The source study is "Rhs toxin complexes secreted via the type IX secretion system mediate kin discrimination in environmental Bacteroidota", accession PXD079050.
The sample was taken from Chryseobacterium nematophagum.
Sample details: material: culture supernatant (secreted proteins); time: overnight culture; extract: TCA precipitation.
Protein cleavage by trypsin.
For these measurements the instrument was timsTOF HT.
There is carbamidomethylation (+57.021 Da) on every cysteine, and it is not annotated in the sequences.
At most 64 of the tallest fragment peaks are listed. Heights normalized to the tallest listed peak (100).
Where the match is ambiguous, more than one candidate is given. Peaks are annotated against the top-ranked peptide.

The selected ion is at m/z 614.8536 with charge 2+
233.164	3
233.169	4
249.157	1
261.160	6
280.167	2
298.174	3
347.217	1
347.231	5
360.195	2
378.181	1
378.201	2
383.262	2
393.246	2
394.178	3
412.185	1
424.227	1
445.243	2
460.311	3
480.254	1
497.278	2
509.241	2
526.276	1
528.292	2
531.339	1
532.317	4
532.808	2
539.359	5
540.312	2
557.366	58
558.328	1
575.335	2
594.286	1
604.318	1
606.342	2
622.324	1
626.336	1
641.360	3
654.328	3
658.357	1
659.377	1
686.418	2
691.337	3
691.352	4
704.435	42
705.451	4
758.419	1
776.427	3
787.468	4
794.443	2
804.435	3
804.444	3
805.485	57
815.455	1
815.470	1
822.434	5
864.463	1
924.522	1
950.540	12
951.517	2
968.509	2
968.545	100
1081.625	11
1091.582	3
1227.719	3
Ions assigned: y_3 +SLK 347.231 | y_4 +L 460.311 | y_5 +P 557.366 | y_6 +F 704.435 | y_7 +T 805.485 | y_8 +Y 968.545 | y_9 +L 1081.625 | b_2 +FL 261.160 | b_3 +Y 424.227 | y_5-H2O 539.359 | y_6-H2O 686.418 | y_7-H2O 787.468 | y_8-H2O 950.540 | y_8-NH3 951.517 | y_9-H2O^2 532.317 | y_9-NH3^2 532.808 | b_5-H2O 654.328 | b_7-H2O 864.463 | a_2 233.164 | precursor-NH3^2 606.342 | LYT-H2O internal 360.195 | LYT internal 378.201 | YTF-H2O internal 394.178 | YTF internal 412.185 | FPLS internal 445.243 | YTFP internal 509.241
Likeliest peptide: FLYTFPLSLK, probability 0.99
Modified residues: none; Molecular formula: C63H93N11O14; Monoisotopic mass: 1227.6903 Da; Bond coverage: 7 of 9; Observed mass: 1227.693 Da; Order not fixed by the main ion series: S8-K10